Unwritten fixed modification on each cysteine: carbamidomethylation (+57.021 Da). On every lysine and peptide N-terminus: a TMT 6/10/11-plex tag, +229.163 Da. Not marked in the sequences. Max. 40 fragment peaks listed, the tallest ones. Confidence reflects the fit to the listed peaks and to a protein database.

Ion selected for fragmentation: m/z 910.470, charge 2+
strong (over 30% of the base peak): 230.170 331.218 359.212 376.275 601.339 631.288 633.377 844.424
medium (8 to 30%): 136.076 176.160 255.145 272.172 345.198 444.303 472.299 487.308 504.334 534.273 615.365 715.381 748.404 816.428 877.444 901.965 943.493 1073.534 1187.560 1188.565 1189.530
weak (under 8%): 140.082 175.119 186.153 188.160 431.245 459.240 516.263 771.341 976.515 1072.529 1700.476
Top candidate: ELENEVEN(deam)EQK
Match confidence: 99%
Calculated monoisotopic mass: 1818.9253 Da
Backbone bonds with an ion: 10 of 10
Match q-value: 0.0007
Precursor neutral mass: 1818.925 Da
Fragment ions:
* 230.170 = whole tag
* 633.377 = y3
* 359.212 = b1
* 844.424 = b5
* 601.339 = b3
* 376.275 = y1
* 331.218 = a1
* 748.404 = y4
* 504.334 = y2
* 472.299 = b2
* 615.365 = y3-H2O
* 816.428 = a5
* 1188.565 = b8 isotope
* 1187.560 = b8
* 715.381 = b4
* 487.308 = y2-NH3
* 943.493 = b6
* 444.303 = a2
* 877.444 = y5
* 976.515 = y6
* 1072.529 = b7

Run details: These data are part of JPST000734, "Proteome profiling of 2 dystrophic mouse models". The sample derives from Mus musculus. Sample conditions: strain: C57BL/6 background; material: tibialis anterior muscle; health: mixed: healthy and Duchenne muscular dystrophy models; time: 16 weeks of age; multiplexed genotypes: wild type, mdx, mdx52 (3 mice each); fraction: IEF fraction 04. Digested with trypsin. Spectra from Q Exactive, fragmentation method HCD.